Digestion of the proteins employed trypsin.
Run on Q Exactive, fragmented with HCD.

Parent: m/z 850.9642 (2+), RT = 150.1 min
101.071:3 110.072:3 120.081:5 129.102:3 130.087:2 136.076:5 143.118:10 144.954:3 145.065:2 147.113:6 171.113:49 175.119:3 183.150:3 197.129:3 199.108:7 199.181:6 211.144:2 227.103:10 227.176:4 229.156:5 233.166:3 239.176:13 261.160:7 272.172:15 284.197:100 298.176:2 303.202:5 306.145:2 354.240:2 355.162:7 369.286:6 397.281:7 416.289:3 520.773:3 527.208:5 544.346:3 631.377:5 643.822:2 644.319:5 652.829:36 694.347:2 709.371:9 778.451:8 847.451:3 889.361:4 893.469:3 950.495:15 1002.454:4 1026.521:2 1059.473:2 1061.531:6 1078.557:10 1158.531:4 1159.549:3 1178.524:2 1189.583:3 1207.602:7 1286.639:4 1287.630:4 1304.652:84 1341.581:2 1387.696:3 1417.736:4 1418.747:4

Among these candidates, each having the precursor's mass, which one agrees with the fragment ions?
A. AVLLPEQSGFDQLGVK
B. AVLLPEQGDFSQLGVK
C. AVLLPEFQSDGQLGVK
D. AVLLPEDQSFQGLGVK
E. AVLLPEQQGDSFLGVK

B, sequence AVLLPEQGDFSQLGVK.

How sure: 99%
Peak identities:
- imm Q, 101.071
- imm F, 120.081
- y1-H2O, 129.102
- y1-NH3, 130.087
- a2, 143.118
- y1, 147.113
- b2, 171.113
- LP-CO internal, 183.150
- PE-CO internal, 199.108
- LL-CO internal, 199.181
- LP internal, 211.144
- PE internal, 227.103
- LL internal, 227.176
- y2-NH3, 229.156
- b3, 284.197
- y3, 303.202
- PEQ internal, 355.162
- a4, 369.286
- b4, 397.281
- y4, 416.289
- PEQGD internal, 527.208
- y5, 544.346
- y6, 631.377
- y12-H2O(2+), 643.822
- y12-NH3(2+), 644.319
- y12(2+), 652.829
- y13(2+), 709.371
- y7, 778.451
- y8, 893.469
- y9, 950.495
- y10-NH3, 1061.531
- y10, 1078.557
- y11-H2O, 1189.583
- y11, 1207.602
- y12-H2O, 1286.639
- y12-NH3, 1287.630
- y12, 1304.652
- y13, 1417.736
- y13 iso1, 1418.747